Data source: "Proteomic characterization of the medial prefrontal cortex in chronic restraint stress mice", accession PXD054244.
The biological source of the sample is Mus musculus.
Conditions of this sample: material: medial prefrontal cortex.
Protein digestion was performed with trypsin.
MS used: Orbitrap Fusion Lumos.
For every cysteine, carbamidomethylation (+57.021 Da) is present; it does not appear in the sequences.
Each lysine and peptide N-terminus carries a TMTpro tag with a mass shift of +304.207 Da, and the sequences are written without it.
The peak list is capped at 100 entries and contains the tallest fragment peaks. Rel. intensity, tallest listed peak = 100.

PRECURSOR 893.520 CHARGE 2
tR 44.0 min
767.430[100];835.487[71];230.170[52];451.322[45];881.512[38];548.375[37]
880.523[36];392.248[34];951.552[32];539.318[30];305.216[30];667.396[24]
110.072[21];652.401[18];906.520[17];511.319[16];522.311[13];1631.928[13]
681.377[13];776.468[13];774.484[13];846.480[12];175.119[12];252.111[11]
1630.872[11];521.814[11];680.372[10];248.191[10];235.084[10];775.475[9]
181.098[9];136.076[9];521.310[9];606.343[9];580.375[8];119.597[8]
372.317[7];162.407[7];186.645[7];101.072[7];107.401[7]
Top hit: SFIDLAPASEK (prob. 99%)
Mods: only the fixed ones; Monoisotopic mass: 1785.0169 Da; Share of listed intensity explained: 54%; Bond coverage: 8 of 10; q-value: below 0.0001; Source protein: Germ cell-specific gene 1-like protein (Gsg1l, D3Z7H4); Position in protein: 112-122
Ion assignments:
305.216  tag ion
392.248  b1
451.322  y1
511.319  a2
521.310  b2-H2O
539.318  b2
652.401  b3
667.396  y3
767.430  b4
835.487  y5
880.523  b5
906.520  y6
951.552  b6